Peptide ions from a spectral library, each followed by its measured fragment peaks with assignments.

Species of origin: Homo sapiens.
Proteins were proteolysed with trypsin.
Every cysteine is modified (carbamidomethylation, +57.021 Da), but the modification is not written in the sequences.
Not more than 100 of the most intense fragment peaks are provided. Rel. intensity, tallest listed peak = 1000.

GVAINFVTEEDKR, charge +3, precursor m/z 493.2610
[120.081,922] "immonium F"
[129.102,1000] "a2"
[130.065,35]
[130.086,108]
[131.118,56]
[136.076,177]
[143.118,70]
[147.113,167]
[157.097,220] "b2"
[157.133,223]
[158.096,84]
[159.092,32]
[166.063,36]
[167.080,32]
[173.093,38]
[173.128,65]
[175.119,193] "y1"
[177.103,63]
[180.102,94]
[183.115,58]
[185.129,92]
[185.164,35]
[187.144,51]
[197.129,68]
[199.181,135]
[201.123,53]
[205.098,152]
[209.139,34]
[217.137,31]
[219.149,42]
[221.129,87]
[227.177,36]
[228.134,201] "b3"
[234.124,143]
[237.123,243]
[242.151,63]
[245.130,36]
[249.125,41]
[251.069,101]
[262.119,101]
[288.136,63]
[299.172,101] "internal-AIN"
[299.654,49]
[303.216,229] "y2"
[305.183,59]
[306.144,71]
[320.170,40]
[326.186,48]
[347.231,69]
[361.188,50] "internal-NFV"
[371.196,75]
[381.711,51]
[393.177,48]
[401.211,53] "y3-NH3"
[404.222,45]
[407.209,67]
[438.722,45] "y7++"
[442.233,34]
[462.254,201]
[474.742,35]
[475.293,59]
[497.264,32]
[512.258,54] "y8++"
[518.259,136]
[532.309,561]
[547.277,59] "y4"
[551.296,36]
[554.273,36]
[560.775,52]
[566.284,36]
[569.283,122] "y9++"
[580.294,55]
[598.306,61]
[609.325,170]
[631.343,139]
[642.999,33]
[661.355,46]
[676.330,84] "y5"
[679.376,365]
[710.372,84]
[720.376,106]
[721.363,37]
[742.377,64]
[743.429,55]
[745.383,120]
[759.398,150]
[760.382,36]
[763.403,57]
[777.372,569] "y6"
[780.426,126]
[781.411,225]
[819.431,54]
[819.438,159]
[837.442,312]
[873.458,47]
[876.442,341] "y7"
[981.537,58]
[1023.510,111] "y8"
[1137.551,140] "y9"
[1346.529,41]
Confidence: very strong, 99%

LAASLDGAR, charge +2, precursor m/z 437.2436
[120.081,27]
[129.066,10] "internal-GA"
[129.102,50]
[130.086,30]
[131.082,28] "internal-AS-CO"
[136.076,52]
[143.082,35] "internal-AA"
[143.118,30]
[147.113,26]
[157.134,586] "a2"
[158.093,25] "y1-NH3"
[159.077,49] "internal-AS"
[159.113,40]
[169.122,22]
[173.129,35] "internal-SL-CO"
[175.119,116] "y1"
[185.129,562] "b2"
[187.107,11]
[197.129,11]
[201.123,20] "internal-SL"
[211.144,13]
[212.103,15] "internal-AAS-H2O"
[215.139,12]
[229.129,12] "y2-NH3"
[230.113,29] "internal-AAS"
[244.093,11] "internal-DGA"
[251.068,13]
[254.150,21]
[256.165,76] "b3"
[258.144,20]
[268.141,15]
[276.157,18]
[286.150,15] "y3-NH3"
[298.176,12]
[300.659,12] "y6-H2O++"
[303.178,604] "y3"
[315.204,11] "a4"
[325.187,32] "b4-H2O"
[335.188,10]
[343.198,16] "b4"
[372.200,24]
[400.194,26] "y4-H2O"
[401.178,69] "y4-NH3"
[418.204,387] "y4"
[419.184,136]
[444.294,11]
[497.237,13]
[514.261,14] "y5-NH3"
[515.260,18]
[531.288,285] "y5"
[559.313,23]
[591.344,21]
[599.322,12]
[600.310,12] "y6-H2O"
[601.301,11]
[618.320,441] "y6"
[671.347,35] "y7-H2O"
[672.339,21]
[685.331,13]
[687.381,31]
[689.358,1000] "y7"
[720.381,14]
[727.444,20]
[742.379,42] "y8-H2O"
[745.446,16]
[760.395,530] "y8"
Confidence: very strong, 99%